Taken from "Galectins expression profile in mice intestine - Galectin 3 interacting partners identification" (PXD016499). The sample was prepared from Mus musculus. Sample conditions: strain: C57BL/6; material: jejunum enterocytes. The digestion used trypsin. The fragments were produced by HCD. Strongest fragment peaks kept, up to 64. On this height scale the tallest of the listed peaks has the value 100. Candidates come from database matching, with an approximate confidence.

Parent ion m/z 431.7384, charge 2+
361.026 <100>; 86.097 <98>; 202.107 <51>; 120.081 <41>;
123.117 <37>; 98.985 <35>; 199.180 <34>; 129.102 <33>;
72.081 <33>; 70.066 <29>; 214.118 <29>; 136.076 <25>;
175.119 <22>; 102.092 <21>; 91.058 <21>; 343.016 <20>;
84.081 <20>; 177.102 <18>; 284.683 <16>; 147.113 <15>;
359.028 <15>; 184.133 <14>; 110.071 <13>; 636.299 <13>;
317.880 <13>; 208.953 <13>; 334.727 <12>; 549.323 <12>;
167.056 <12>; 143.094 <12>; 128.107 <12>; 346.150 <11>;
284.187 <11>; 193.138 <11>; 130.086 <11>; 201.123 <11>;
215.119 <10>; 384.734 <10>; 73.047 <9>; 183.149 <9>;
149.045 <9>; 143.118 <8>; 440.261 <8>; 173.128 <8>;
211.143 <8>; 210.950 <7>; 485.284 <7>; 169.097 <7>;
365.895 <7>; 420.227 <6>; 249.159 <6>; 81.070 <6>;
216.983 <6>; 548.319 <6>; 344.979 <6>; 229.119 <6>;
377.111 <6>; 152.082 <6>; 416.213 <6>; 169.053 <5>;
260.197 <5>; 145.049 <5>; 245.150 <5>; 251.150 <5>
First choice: LLTDC(cam)LK
ID confidence: fairly confident
Alternative assignments: none close
Mods: carbamidomethylation on C5 | Calculated mass: 861.4630 Da | Mass error: -0.9 ppm | Matched intensity: 22% | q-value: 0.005 | Protein match: Serine/threonine-protein kinase A-Raf (Araf, P04627) | Observed mass: 861.462 Da | Order taken from the database: T3-D4
Matched peaks: [(147.113, "y1"), (260.197, "y2"), (420.227, "y3"), (636.299, "y5"), (129.102, "y1-18"), (130.086, "y1-17"), (199.180, "a2"), (84.081, "K-17 immonium"), (86.097, "L/I immonium")]